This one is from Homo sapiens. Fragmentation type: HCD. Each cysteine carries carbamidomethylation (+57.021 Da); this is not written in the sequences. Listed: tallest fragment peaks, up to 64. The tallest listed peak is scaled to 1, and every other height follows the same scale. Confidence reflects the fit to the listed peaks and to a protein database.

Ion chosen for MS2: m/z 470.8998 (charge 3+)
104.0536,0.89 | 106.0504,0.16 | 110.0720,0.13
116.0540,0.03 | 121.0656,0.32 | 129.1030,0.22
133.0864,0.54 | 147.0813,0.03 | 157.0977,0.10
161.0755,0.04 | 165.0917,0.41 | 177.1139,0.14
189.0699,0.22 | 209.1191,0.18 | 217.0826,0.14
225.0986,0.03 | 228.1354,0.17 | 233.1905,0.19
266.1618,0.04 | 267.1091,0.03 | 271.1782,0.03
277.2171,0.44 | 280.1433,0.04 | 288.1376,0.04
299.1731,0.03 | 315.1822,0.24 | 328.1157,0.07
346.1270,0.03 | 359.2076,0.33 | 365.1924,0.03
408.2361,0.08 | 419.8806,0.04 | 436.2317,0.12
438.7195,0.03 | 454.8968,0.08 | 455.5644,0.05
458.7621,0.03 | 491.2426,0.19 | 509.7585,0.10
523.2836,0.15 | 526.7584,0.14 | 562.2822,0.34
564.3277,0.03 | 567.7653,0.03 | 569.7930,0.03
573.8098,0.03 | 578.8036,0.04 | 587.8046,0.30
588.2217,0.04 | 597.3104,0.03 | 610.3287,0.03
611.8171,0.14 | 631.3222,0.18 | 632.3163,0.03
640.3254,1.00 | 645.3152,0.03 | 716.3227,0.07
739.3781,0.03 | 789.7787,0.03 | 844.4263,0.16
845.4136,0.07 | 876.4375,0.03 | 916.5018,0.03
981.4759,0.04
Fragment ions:
- 106.05: y1 +S
- 588.22: y5
- 716.32: y6 +K
- 844.43: y7 +K
- 981.48: y8 +H
- 491.24: y8++
- 526.76: y9++ +A
- 562.28: y10++ +A
- 611.82: y11++ +V
- 640.33: y12++ +G
- 189.07: b2 +MG
- 288.14: b3 +V
- 217.08: y2-H2O
- 346.13: y3-H2O
- 631.32: y12-H2O++
- 161.08: a2
- 129.10: internal GV-CO
- 157.10: internal GV
- 225.10: internal SH
- 228.14: internal GVA
- 266.16: internal HK
- 267.11: internal HE
- 280.14: internal AAH
- 299.17: internal GVAA
- 408.24: internal AAHK
- 104.05: immonium M
- 110.07: immonium H
Suggested sequence: MGVAAHKKSHEES
Assignment confidence: high
Could also be: n/a
Modifications: none
Elemental formula: C58H95N19O20S
Theoretical neutral mass: 1409.6721 Da
Intensity explained: 52%
Source protein: Protein S100-A8 (S100A8, P05109)
Protein positions: 78-90
Protein's organism: Homo sapiens
Precursor neutral mass: 1409.678 Da